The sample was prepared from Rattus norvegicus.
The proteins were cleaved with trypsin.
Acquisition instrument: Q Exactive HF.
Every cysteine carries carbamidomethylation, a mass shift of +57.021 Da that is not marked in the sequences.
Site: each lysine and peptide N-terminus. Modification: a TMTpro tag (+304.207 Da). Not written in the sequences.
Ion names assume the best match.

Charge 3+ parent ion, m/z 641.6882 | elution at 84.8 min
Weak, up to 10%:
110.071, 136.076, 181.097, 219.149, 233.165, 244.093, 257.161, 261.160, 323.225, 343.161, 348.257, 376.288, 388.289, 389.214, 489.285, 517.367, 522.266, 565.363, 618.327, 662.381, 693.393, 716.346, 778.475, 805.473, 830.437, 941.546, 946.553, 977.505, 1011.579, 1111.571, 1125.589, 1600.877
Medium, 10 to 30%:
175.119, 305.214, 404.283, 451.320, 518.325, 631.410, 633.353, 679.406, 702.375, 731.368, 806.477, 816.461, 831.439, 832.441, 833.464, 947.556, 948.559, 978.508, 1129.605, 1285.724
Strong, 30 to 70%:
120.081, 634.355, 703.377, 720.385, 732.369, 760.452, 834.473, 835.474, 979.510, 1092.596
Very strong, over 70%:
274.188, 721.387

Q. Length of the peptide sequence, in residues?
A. The peptide has 14 residues.

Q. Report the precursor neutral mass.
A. Neutral mass: 1922.043 Da; formula: (m/z − 1.00728) × 3.

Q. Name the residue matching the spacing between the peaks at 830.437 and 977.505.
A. The peaks are 147.068 apart, matching phenylalanine (F) with residue mass 147.068.

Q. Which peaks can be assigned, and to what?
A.
274.19: y2
120.08: imm. F
703.38: y12^2+
720.39: b4
404.28: b1
633.35: b3
833.46: b5
175.12: y1
702.38: b4-H2O
518.33: b2
305.21: tag ion
731.37: y6
389.21: y3
830.44: y7
343.16: internal VNE
977.51: y8
257.16: y2-NH3
946.55: b6
376.29: a1
805.47: a5

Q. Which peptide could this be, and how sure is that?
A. VNDSILFVNEVDVR (high)